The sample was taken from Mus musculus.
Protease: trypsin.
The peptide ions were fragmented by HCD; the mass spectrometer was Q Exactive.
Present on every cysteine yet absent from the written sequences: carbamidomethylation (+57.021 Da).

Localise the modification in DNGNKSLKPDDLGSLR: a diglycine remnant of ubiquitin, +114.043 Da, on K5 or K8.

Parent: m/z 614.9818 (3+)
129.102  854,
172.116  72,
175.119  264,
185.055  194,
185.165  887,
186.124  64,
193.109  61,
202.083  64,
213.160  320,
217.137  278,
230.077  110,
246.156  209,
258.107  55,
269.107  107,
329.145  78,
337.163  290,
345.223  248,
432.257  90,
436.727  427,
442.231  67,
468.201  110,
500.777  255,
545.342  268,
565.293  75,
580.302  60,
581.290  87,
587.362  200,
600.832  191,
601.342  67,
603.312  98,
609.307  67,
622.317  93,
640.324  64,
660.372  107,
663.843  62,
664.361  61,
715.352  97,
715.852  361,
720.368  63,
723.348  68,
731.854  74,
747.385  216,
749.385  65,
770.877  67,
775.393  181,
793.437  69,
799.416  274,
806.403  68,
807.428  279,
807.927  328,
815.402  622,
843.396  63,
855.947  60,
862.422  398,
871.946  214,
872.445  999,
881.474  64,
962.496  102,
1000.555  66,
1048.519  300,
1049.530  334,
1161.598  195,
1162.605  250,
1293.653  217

The modified residue is K5: DNGNK[GG]SLKPDDLGSLR. The ion evidence from y9^2 at 500.777, y11^2 at 600.832 and b7 at 843.396 matches a modified K5 and not a modification on K8.

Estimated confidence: almost certain
Fragment matches: [(175.119, "y1"), (202.083, "a2"), (230.077, "b2"), (432.257, "y4"), (436.727, "y8^2"), (500.777, "y9^2"), (545.342, "y5"), (600.832, "y11^2"), (609.307, "prec-NH3^3"), (660.372, "y6"), (775.393, "y7"), (807.428, "y14^2"), (807.927, "y14^2+i"), (815.402, "a7"), (843.396, "b7"), (855.947, "y15-NH3^2"), (872.445, "y8")]